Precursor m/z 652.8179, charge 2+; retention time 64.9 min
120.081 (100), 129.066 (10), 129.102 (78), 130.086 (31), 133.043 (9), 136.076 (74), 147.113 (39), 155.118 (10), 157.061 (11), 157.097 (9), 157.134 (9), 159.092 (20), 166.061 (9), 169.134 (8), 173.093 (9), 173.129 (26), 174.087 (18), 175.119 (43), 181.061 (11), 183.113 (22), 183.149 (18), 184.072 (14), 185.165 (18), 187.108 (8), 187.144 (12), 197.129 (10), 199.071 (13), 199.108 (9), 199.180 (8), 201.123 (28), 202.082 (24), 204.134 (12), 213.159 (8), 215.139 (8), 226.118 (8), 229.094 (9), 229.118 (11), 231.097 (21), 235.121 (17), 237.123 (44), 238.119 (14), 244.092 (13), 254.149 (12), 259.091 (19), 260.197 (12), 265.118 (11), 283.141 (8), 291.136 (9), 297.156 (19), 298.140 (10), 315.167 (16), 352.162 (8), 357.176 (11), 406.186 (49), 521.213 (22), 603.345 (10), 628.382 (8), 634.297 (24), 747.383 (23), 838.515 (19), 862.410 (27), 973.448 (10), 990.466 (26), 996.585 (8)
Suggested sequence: NSIQDIIDAC(+57.02)R 99%
Calculated mass: 1303.6190 Da
Matched intensity: 28%
Bond coverage: 8 of 10
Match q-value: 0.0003
Observed mass: 1303.621 Da
Assigned peaks:
| m/z | ion |
|---|---|
| 133.043 | immonium C(cam) |
| 174.087 | a2 |
| 175.119 | y1 |
| 184.072 | b2-H2O |
| 202.082 | b2 |
| 297.156 | b3-H2O |
| 298.140 | b3-NH3 |
| 315.167 | b3 |
| 357.176 | IQD internal |
| 406.186 | y3 |
| 521.213 | y4 |
| 634.297 | y5 |
| 747.383 | y6 |
| 862.410 | y7 |
| 973.448 | y8-NH3 |
| 990.466 | y8 |

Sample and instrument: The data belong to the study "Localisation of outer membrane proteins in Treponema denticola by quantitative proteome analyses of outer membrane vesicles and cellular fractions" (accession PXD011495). The sample was taken from Treponema denticola ATCC 35405. Conditions of this sample: strain: ATCC 35405. The proteins were cleaved with trypsin. The spectra were recorded on Q Exactive.